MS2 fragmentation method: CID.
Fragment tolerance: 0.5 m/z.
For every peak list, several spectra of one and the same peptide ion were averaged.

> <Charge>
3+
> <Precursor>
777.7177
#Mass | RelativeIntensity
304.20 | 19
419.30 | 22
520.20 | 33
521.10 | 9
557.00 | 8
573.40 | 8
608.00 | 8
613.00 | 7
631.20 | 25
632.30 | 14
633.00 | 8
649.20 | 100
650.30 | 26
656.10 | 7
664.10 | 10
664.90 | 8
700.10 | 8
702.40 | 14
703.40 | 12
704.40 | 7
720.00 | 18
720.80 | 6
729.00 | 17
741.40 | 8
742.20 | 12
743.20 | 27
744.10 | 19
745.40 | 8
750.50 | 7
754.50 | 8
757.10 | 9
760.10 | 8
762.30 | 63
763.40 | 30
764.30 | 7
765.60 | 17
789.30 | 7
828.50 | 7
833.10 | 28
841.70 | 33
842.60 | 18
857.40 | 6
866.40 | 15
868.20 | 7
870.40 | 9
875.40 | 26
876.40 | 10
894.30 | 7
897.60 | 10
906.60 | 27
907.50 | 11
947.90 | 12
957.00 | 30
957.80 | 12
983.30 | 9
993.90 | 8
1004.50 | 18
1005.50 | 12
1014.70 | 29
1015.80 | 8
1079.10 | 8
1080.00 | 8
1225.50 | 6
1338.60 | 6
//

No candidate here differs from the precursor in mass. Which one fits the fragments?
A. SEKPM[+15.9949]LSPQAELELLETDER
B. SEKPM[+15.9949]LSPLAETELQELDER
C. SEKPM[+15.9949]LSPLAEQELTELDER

Best fit: A
How many b and y ions match? 18 for A, 9 for B and 14 for C.

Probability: 0.99
Explained peaks: y2 304.20 | y3 419.30 | y4 520.20 | y4+i 521.10 | b11²⁺ 608.00 | y5-H2O 631.20 | y5 649.20 | y5+i 650.30 | b6 702.40 | b13-H2O²⁺ 720.00 | b13²⁺ 729.00 | y6-NH3 745.40 | y6 762.30 | y6+i 763.40 | b7 789.30 | b15-H2O²⁺ 833.10 | b15²⁺ 841.70 | y7-H2O 857.40 | y7 875.40 | y7+i 876.40 | b16-H2O²⁺ 897.60 | b16²⁺ 906.60 | b17²⁺ 957.00 | y17²⁺ 993.90 | y8 1004.50 | y8+i 1005.50 | b18²⁺ or b9 1014.70 | b19²⁺ 1079.10